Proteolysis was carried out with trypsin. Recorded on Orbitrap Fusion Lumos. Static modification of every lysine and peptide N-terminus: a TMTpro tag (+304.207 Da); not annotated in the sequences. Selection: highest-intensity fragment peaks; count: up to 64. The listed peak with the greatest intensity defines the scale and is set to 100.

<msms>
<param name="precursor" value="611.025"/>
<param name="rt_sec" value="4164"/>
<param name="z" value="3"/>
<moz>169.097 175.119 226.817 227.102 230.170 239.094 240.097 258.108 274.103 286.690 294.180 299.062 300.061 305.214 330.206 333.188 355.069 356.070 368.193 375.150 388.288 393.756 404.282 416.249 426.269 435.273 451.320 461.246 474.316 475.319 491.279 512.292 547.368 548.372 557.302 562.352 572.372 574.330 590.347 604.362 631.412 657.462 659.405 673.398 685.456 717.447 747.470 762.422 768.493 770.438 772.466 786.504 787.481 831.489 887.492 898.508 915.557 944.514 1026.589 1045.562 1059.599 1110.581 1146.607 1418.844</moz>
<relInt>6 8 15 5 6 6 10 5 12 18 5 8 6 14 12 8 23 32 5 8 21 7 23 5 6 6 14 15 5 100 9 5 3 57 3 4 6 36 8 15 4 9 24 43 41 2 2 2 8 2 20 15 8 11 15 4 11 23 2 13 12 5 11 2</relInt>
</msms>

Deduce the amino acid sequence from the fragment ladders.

Precursor neutral mass is 1830.053 Da (m/z 611.025, charge state 3+).

y-ion series, C-terminus onward, starting at 19.018 (water plus a proton):
y1 175.119: +156.101 = R
y3 333.188: +158.069 = a mass that would fit A + S, or G + T
y4 461.246: +128.058 = Q
y5 574.330: +113.084 = L/I
y6 673.398: +99.068 = V
y7 772.466: +99.068 = V
y8 887.492: +115.026 = D
y9 944.514: +57.022 = G
y10 1045.562: +101.048 = T
y11 1146.607: +101.045 = T
MH+ exceeds the last y ion by 684.45, corresponding to a stretch of undetermined residues

b ladder as read from the N-terminus, with a proton (1.007) as the base:
b1 404.282: +403.275 = V with the terminal +304.21
b2 475.319: +71.037 = A
b3 572.372: +97.053 = P
b4 685.456: +113.084 = L/I
b5 786.504: +101.048 = T
b(n) 1059.599: +273.095 = a mass that would fit S + W

Together the steps give VAPLTTGDVVLQ(158.069 Da)R, with each open stretch written as its mass. Leu and Ile weigh the same, so both are written L.

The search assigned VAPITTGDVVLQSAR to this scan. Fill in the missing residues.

158.069 = SA (calculated 158.069)
The peptide's calculated mass is 1830.054 Da.

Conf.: 99%
Peak annotations:
169.097 → internal-AP
175.119 → y1
274.103 → internal-TGD
305.214 → tag ion
333.188 → y3
375.150 → internal-TTGD
404.282 → b1
461.246 → y4
475.319 → b2
557.302 → y5-NH3
572.372 → b3
574.330 → y5
657.462 → a4
673.398 → y6
685.456 → b4
768.493 → b5-H2O
772.466 → y7
786.504 → b5
887.492 → y8
944.514 → y9
1045.562 → y10
1059.599 → b8
1146.607 → y11